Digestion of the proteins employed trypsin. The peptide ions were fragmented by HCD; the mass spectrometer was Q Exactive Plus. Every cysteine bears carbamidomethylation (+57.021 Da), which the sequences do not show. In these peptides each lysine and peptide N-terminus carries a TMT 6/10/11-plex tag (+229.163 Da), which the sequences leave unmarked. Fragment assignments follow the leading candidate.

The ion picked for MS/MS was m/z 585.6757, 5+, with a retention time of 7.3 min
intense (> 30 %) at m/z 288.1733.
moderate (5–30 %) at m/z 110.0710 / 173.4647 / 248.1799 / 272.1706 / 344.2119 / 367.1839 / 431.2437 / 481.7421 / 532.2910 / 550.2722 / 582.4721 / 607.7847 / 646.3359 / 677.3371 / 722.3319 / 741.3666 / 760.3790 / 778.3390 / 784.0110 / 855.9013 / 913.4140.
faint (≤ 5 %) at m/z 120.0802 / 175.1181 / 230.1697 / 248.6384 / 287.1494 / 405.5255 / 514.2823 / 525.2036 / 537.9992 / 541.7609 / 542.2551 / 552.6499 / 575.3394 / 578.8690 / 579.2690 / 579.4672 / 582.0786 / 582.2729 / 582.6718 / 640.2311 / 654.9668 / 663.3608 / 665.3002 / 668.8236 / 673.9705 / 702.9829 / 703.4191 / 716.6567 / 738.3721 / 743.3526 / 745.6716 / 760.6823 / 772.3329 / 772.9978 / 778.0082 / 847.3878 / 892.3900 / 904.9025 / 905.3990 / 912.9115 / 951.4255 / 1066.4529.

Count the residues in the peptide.
A total of 23 residues.

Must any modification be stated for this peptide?
None to report.

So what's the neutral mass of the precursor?
M = (m/z − 1.00728) × 5 = 2923.342 Da.

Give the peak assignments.
175.12 y1
272.17 y2
575.34 y4
288.17 y4²⁺
481.74 y8²⁺
550.27 y9²⁺
367.18 y9³⁺
607.78 y10²⁺
405.53 y10³⁺
665.30 y11²⁺
892.39 y15²⁺
344.21 b1
431.24 b2
532.29 b3
646.34 b4
760.38 b5
677.34 b10²⁺
741.37 b11²⁺
855.90 b13²⁺
913.41 b14²⁺
654.97 b15³⁺
673.97 b16³⁺
702.98 b17³⁺
745.67 b18³⁺
784.01 b19³⁺
541.76 y9-NH3²⁺
514.28 b3-H2O
743.35 b5-NH3
668.82 b10-NH3²⁺
847.39 b13-NH3²⁺
904.90 b14-NH3²⁺
582.08 prec-H2O⁵⁺
582.27 prec-NH3⁵⁺
110.07 Imm-H
120.08 Imm-F
230.17 whole tag
582.47 prec-NH3⁵⁺ 13C
582.67 prec-NH3⁵⁺ 13C2
905.40 b14-NH3²⁺ 13C

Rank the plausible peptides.
NSTNNPQRPDQNDDHGSQDFRPR
Conf.: 99%
Other candidates: none in contention